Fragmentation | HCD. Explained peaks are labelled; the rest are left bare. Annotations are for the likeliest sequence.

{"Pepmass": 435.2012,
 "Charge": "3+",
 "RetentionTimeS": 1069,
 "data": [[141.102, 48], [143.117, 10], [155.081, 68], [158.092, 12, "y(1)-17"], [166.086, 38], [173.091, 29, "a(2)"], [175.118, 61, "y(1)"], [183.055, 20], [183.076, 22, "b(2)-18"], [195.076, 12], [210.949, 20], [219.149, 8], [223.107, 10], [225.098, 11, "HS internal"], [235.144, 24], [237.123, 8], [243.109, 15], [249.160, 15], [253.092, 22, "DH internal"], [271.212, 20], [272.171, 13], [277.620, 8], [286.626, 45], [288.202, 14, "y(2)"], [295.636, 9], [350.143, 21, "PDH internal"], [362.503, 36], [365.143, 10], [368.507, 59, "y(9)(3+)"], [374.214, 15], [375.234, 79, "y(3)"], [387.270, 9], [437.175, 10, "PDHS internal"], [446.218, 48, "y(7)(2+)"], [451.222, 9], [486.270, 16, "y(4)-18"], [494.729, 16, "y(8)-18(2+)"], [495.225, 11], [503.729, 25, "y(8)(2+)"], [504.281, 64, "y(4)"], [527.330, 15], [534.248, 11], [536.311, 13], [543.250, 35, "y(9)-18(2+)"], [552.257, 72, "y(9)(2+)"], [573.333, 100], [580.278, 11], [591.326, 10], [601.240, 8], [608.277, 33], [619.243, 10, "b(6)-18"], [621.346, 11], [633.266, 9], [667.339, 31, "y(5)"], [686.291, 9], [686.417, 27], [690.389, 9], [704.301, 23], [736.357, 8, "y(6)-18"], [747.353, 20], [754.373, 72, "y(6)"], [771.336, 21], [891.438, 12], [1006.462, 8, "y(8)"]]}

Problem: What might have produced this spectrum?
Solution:
1) EAPDHSYESLR, probability 99%